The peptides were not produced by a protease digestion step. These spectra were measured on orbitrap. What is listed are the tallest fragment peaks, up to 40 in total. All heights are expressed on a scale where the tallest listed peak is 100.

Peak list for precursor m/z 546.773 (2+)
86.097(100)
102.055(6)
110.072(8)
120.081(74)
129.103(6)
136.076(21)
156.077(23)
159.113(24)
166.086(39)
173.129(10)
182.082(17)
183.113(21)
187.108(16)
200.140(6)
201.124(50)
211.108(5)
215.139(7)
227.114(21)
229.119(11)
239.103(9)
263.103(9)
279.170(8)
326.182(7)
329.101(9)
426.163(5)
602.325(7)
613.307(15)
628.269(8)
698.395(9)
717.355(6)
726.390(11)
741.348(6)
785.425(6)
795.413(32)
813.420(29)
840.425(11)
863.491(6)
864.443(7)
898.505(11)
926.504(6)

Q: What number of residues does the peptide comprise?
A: Its length is 9 residues.

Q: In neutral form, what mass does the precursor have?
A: Applying (m/z − 1.00728) × 2 yields 1091.531 Da.

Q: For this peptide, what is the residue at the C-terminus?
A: H (histidine).

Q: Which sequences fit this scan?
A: EVFDYLVAH
Conf.: 99%

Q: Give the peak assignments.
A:
m/z 156.077: y1
m/z 227.114: y2
m/z 326.182: y3
m/z 602.325: y5
m/z 717.355: y6
m/z 229.119: b2
m/z 211.108: b2-H2O
m/z 102.055: a1
m/z 201.124: a2
m/z 263.103: int(FD)
m/z 426.163: int(FDY)
m/z 86.097: Imm-L/I
m/z 110.072: Imm-H
m/z 120.081: Imm-F
m/z 136.076: Imm-Y

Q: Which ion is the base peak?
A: m/z 86.097 is Imm-L/I: the immonium ion of leucine or isoleucine.